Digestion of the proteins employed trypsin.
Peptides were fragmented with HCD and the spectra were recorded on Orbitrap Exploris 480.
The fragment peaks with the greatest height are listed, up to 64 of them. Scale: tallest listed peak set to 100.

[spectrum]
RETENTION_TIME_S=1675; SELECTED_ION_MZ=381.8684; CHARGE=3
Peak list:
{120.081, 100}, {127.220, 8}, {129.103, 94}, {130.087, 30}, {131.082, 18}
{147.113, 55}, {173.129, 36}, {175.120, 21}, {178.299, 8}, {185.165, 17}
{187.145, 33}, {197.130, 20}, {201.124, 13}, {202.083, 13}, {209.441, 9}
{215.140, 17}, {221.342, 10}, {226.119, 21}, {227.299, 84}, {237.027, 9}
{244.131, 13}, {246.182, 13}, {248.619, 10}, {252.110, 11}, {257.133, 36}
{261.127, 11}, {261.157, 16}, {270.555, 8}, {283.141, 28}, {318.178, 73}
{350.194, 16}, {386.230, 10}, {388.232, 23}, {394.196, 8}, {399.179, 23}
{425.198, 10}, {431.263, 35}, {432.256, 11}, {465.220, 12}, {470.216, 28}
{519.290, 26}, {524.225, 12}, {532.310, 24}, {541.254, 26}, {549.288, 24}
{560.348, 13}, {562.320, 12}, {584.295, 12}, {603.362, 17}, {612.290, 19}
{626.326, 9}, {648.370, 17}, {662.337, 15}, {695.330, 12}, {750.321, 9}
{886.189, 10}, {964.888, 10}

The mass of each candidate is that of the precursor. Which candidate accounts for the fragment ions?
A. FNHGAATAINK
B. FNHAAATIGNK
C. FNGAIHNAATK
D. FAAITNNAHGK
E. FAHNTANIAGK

Select B (FNHAAATIGNK). Matched b and y ions per candidate: 4 for A, 10 for B, 1 for C, 1 for D and 2 for E.

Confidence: very high
Fragment annotation: 120.081 (immonium F) | 129.103 (y1-H2O) | 130.087 (y1-NH3) | 131.082 (y2++) | 147.113 (y1) | 244.131 (y2-NH3) | 261.157 (y2) | 318.178 (y3) | 399.179 (b3) | 431.263 (y4) | 470.216 (b4) | 524.225 (b5-NH3) | 532.310 (y5) | 541.254 (b5) | 584.295 (a6) | 612.290 (b6) | 695.330 (b7-H2O)